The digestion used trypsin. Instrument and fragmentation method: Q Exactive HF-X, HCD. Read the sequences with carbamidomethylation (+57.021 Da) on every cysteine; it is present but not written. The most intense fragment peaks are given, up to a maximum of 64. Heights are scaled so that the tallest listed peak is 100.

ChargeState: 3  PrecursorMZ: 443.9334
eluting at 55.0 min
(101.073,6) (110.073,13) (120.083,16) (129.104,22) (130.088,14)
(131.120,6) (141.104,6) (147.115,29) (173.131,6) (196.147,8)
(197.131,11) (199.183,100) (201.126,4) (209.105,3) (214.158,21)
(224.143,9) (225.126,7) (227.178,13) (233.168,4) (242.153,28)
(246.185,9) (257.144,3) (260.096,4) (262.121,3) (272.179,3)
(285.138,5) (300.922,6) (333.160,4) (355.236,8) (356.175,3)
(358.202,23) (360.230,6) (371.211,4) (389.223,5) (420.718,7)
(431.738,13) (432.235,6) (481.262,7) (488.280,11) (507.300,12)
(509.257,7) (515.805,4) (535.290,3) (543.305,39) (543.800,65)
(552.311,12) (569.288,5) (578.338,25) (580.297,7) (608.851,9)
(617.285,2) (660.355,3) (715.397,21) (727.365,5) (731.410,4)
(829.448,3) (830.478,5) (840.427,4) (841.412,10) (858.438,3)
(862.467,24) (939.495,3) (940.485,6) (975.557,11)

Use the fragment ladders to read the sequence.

For the precursor at m/z 443.9334 in charge state 3+, the neutral mass is 1328.778 Da.

Reading from the C-terminal end, the y series starts at water plus a proton (19.018):
y1 147.115: +128.097 = K
y2 246.185: +99.070 = V
y3 360.230: +114.045 = N
y4 507.300: +147.070 = F
y5 578.338: +71.038 = A
y6 715.397: +137.059 = H
y7 862.467: +147.070 = F
y8 975.557: +113.090 = L/I
MH+ - last y ion: 354.23 = an unresolved gap

The b-ion series, read from the N-terminus, with a start of 1.007 (one proton):
b2 227.178: +226.171 = tentatively L/I + L/I
b3 355.236: +128.058 = Q

Combined: <gap 226.171>QLFHAFNVK. These steps give only the mass of each gap. Read L as L or I.

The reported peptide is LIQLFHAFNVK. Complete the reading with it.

Gap 226.171 -> LI (226.168)
The peptide's calculated mass is 1328.760 Da.

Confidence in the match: 0.99
Peak annotations: 147.12 [y1]; 246.19 [y2]; 360.23 [y3]; 507.30 [y4]; 578.34 [y5]; 715.40 [y6]; 358.20 [y6(2+)]; 862.47 [y7]; 431.74 [y7(2+)]; 975.56 [y8]; 488.28 [y8(2+)]; 552.31 [y9(2+)]; 608.85 [y10(2+)]; 227.18 [b2]; 355.24 [b3]; 129.10 [y1-H2O]; 130.09 [y1-NH3]; 543.80 [y9-NH3(2+)]; 199.18 [a2]; 209.11 [internal-HA]; 214.16 [internal-IQ-CO]; 242.15 [internal-IQ]; 257.14 [internal-FH-CO]; 262.12 [internal-FN]; 285.14 [internal-FH]; 333.16 [internal-AFN]; 356.18 [internal-FHA]; 389.22 [internal-QLF]; 101.07 [imm. Q]; 110.07 [imm. H]; 120.08 [imm. F]